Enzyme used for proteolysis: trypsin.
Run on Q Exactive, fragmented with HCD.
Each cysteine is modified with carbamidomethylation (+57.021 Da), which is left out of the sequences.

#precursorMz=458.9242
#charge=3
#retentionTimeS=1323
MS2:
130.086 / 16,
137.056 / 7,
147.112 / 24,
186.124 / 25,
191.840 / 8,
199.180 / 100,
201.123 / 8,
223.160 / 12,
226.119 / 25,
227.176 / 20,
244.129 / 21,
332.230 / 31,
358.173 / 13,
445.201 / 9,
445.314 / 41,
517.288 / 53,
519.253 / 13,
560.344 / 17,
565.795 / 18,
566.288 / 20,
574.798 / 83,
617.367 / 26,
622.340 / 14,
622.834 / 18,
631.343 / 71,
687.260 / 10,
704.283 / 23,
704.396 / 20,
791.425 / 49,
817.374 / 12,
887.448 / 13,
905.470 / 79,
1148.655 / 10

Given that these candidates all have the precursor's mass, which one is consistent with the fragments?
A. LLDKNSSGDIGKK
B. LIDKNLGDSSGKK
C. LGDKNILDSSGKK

A, namely LLDKNSSGDIGKK. The b and y ion matches total 13 for A, 8 for B and 3 for C.

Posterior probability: 99%
Peak identities: y1-NH3 (130.09); y1 (147.11); internal GK (186.12); a2 (199.18); y4++ (223.16); b2 (227.18); internal DK (244.13); y3 (332.23); internal DKN (358.17); y4 (445.31); y10++ (517.29); y5 (560.34); y11-H2O++ (565.80); y11-NH3++ (566.29); y11++ (574.80); y6 (617.37); y12-H2O++ (622.34); y12-NH3++ (622.83); y12++ (631.34); y7 (704.40); y8 (791.43); y9-H2O (887.45); y9 (905.47)